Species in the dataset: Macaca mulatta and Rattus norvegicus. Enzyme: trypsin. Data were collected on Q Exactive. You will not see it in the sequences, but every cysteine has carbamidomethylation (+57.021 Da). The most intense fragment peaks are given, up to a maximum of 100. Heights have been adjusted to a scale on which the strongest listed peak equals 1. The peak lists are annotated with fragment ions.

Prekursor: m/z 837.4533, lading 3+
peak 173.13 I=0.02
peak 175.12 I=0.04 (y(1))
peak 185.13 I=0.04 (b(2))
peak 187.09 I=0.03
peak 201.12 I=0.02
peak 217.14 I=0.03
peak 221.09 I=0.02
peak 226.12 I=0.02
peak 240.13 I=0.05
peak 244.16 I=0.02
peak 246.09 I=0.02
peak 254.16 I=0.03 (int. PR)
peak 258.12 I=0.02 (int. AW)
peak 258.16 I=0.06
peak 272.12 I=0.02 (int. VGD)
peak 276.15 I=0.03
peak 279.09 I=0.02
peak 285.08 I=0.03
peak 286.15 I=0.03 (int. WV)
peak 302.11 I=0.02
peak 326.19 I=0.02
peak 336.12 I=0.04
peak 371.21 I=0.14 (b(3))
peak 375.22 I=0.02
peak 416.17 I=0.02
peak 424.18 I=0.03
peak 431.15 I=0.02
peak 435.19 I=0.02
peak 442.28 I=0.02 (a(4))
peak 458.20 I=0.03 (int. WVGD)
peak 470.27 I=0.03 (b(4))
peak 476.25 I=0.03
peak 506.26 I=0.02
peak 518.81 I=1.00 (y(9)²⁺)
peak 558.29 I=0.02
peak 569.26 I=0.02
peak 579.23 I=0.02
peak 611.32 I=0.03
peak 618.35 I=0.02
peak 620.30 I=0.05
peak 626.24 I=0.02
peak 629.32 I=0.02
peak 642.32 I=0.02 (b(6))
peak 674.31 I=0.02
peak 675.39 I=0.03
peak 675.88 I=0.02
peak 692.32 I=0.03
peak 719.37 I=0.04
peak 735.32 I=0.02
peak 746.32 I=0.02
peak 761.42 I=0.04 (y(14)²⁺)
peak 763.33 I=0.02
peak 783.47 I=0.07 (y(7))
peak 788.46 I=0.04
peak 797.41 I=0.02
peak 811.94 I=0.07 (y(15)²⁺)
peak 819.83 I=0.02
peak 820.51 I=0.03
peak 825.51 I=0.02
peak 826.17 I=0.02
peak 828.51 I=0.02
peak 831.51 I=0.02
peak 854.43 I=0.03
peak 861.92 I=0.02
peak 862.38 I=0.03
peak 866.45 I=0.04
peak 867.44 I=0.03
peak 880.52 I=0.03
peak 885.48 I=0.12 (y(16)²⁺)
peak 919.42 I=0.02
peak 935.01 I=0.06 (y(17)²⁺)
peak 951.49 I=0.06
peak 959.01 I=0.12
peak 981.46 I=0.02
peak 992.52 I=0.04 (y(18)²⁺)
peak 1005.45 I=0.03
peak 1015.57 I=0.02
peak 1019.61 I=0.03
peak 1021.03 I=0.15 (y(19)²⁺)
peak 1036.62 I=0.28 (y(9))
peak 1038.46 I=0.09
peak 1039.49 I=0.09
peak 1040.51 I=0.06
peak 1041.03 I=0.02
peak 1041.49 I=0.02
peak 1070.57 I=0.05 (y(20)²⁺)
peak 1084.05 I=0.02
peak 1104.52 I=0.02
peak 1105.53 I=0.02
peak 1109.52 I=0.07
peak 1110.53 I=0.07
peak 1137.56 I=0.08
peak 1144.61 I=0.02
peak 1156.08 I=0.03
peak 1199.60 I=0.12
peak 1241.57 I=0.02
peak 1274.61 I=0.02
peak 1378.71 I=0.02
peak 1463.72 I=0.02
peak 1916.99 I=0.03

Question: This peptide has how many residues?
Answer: 23 amino acid residues.

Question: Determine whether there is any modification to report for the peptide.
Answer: No.

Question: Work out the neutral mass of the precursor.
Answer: With 1.00728 as the proton mass, (m/z − 1.00728) × 3 = 2509.338 Da.

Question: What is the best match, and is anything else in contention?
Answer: LAWVGDVFTATPTDPRPLTSPLR
How sure: very high, 99%
Competing matches: none in contention
Probably mixed in: WDEMNILATYHPADKDYGLMK (3+), giving b(2) 302.11, b(3) 431.15, y(5) 611.32, y(9) 1040.51, y(10) 1137.56, y(11) 1274.61